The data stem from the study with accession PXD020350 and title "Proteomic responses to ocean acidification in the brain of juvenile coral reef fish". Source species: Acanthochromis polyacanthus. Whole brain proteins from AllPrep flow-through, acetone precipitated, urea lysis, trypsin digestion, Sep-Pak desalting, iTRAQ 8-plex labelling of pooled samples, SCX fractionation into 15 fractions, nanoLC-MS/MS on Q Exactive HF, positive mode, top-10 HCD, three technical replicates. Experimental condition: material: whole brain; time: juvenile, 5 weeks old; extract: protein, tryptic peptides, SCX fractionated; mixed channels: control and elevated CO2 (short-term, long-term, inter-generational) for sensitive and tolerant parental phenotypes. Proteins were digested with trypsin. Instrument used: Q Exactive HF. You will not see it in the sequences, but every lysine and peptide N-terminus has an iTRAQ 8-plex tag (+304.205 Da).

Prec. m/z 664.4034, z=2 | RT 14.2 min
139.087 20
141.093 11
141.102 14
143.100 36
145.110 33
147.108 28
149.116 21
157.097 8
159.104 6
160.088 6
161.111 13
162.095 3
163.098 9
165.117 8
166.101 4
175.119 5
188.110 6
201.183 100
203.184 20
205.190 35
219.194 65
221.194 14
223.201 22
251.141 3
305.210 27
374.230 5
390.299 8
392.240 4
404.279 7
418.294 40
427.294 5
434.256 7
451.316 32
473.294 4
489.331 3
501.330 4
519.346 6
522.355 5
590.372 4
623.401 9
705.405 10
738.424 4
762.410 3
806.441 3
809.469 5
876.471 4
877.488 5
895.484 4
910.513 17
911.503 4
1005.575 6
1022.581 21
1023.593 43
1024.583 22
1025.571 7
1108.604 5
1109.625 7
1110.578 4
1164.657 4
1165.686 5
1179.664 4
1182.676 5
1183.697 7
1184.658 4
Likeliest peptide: LTADTAK
Est. probability: 99%
PTMs: only the fixed ones | Monoisotopic mass: 1326.7968 Da | Error: -3.5 ppm | Intensity explained: 21% | Bonds covered: 6 of 6 | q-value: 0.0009 | From protein: Microtubule-associated protein 1Ab (A0A3Q1EYE7) | Position in protein: 2498-2504 | Species: Acanthochromis polyacanthus | Precursor neutral mass: 1326.792 Da
Fragment assignments:
ion	m/z
cleaved tag	305.210
a1	390.299
b1	418.294
y1	451.316
b2-H2O	501.330
b2	519.346
y2	522.355
b3	590.372
y3	623.401
b4	705.405
y4	738.424
b5	806.441
y5	809.469
b6	877.488
y6	910.513